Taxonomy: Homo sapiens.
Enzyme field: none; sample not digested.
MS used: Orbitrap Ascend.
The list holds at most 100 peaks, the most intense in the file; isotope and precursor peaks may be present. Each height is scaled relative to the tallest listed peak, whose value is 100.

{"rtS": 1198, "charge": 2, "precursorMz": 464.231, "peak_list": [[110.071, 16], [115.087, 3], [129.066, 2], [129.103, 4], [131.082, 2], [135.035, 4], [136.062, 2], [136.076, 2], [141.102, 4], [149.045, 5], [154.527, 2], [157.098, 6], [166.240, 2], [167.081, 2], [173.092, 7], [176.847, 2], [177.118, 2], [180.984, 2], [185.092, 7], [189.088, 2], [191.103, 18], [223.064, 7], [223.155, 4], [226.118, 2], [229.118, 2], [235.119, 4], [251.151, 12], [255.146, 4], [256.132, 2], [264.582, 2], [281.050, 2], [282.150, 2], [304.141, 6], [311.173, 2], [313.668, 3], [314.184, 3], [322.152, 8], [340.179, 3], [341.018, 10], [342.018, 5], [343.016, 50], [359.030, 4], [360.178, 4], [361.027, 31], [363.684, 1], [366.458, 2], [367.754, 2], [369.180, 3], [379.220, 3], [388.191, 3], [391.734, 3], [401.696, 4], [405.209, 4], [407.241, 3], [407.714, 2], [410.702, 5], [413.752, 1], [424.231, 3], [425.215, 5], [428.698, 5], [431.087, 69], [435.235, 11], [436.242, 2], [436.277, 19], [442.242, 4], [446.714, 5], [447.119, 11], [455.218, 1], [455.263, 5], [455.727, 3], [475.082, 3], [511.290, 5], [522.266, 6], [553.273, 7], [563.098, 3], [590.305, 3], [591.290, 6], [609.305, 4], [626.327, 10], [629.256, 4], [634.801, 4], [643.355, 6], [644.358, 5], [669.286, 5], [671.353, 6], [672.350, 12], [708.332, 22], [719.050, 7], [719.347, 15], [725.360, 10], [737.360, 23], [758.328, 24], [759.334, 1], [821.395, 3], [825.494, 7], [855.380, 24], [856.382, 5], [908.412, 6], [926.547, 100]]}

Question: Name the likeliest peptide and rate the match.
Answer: SPHISSQTA
Estimated probability: 0.99

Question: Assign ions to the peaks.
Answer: imm(H) at 110.071 | a2 at 157.098 | b2-H2O at 167.081 | y2-H2O at 173.092 | b2 at 185.092 | y2 at 191.103 | b3-H2O at 304.141 | b3 at 322.152 | b7-H2O^2 at 360.178 | b7^2 at 369.180 | a4 at 407.241 | b8-H2O^2 at 410.702 | int HISS at 425.215 | b4 at 435.235 | b4 13C at 436.242 | b5 at 522.266 | b6-H2O at 591.290 | b6 at 609.305 | b7-H2O at 719.347 | y7-H2O at 725.360 | b7 at 737.360

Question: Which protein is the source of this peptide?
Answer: StAR-related lipid transfer protein 13 (STARD13, Q9Y3M8), residues 602 to 610.

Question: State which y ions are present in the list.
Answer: y2.

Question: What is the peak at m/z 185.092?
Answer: m/z 185.092 corresponds to b2, i.e. the first 2 residues (SP), charge 1+.